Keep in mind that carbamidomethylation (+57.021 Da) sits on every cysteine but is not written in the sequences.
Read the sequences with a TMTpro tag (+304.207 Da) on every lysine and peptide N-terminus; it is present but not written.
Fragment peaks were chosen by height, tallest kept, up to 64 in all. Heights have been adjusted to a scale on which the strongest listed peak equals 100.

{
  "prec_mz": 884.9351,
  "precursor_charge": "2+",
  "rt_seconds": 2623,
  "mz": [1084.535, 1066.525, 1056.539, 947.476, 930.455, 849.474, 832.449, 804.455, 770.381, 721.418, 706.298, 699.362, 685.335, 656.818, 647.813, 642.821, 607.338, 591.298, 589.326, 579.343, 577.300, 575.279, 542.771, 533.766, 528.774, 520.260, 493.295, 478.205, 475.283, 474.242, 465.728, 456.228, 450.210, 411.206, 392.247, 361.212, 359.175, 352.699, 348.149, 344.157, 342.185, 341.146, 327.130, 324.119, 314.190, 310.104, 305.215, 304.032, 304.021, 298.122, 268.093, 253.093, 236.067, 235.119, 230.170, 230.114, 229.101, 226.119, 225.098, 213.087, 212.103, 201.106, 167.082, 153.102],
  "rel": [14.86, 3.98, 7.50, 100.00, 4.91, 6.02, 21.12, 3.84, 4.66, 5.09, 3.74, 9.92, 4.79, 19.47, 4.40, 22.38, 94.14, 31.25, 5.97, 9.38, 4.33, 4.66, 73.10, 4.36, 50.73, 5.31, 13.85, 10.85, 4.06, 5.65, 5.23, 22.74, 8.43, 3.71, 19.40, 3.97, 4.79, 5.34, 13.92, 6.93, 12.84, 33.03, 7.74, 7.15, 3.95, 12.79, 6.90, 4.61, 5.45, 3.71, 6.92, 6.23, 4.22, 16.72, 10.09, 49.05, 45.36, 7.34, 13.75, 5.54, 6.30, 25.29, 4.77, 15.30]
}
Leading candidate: STNPQDHPMINPN
Probability: 99%
Modified residues: only the fixed ones; Elemental formula: C68[13C]7H118N20[15N]2O25S; Calculated monoisotopic mass: 1767.8535 Da; Mass error: +1.2 ppm; Bond coverage: 10 of 12; Order taken from the database: P4-Q5, P12-N13
Identified fragments: y2 230.114 | y3 344.157 | y6 685.335 | b1 392.247 | b2 493.295 | b3 607.338 | b5 832.449 | b6 947.476 | b7 1084.535 | b7++ 542.771 | b8++ 591.298 | b9++ 656.818 | b11++ 770.381 | y2-H2O 212.103 | y2-NH3 213.087 | y3-NH3 327.130 | b2-H2O 475.283 | b3-H2O 589.326 | b6-NH3 930.455 | b7-H2O 1066.525 | b7-H2O++ 533.766 | b9-H2O++ 647.813 | a3 579.343 | a5 804.455 | a7 1056.539 | PM-CO internal 201.106 | DH-CO internal 225.098 | PQ internal 226.119 | PM internal 229.101 | HP internal 235.119 | DH internal 253.093 | PQD internal 341.146 | PMI internal 342.185 | MIN internal 359.175 | PMIN internal 456.228 | PQDH internal 478.205 | PQDHPM internal 706.298 | whole tag 305.215

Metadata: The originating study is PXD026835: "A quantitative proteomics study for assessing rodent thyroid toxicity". The sample originates from Rattus norvegicus. Experimental condition: strain: Wistar (RjHan:WI), male; material: liver; fraction: 1. Proteolysis: trypsin. Mass spectrometer: Q Exactive HF. Fragmentation method: HCD.